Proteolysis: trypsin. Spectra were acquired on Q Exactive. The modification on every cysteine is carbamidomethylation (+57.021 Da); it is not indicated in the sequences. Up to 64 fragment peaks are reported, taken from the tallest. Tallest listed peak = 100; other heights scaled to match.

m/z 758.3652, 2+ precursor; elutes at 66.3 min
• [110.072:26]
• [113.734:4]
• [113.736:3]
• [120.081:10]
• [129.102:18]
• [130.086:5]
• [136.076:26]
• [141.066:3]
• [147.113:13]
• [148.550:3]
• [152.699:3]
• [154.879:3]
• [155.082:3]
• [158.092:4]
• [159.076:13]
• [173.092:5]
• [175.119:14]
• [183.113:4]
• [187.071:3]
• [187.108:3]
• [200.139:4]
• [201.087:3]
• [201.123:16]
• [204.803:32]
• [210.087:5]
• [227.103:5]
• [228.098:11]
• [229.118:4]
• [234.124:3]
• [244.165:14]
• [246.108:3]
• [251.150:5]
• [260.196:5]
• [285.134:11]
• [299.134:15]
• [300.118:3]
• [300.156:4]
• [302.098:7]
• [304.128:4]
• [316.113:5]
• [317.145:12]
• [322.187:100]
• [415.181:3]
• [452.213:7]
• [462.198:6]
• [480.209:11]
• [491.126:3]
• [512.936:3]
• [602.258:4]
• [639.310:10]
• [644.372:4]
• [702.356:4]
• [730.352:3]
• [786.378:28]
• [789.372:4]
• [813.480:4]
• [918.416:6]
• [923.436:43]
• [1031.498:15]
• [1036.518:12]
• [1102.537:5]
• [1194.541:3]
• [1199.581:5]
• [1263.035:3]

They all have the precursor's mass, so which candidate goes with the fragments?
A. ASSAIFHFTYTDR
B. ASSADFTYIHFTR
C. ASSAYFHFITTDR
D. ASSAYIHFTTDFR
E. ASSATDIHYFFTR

D, namely ASSAYIHFTTDFR.

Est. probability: 0.99
Annotated peaks:
* 110.072 = Imm-H
* 120.081 = Imm-F
* 136.076 = Imm-Y
* 141.066 = b2-H2O
* 158.092 = y1-NH3
* 159.076 = b2
* 175.119 = y1
* 228.098 = b3-H2O
* 246.108 = b3
* 251.150 = internal IH
* 285.134 = internal HF
* 299.134 = b4-H2O
* 317.145 = b4
* 322.187 = y2
* 452.213 = a5
* 462.198 = b5-H2O
* 480.209 = b5
* 639.310 = y5
* 702.356 = a7
* 730.352 = b7
* 786.378 = y6
* 923.436 = y7
* 1036.518 = y8
* 1194.541 = b11
* 1199.581 = y9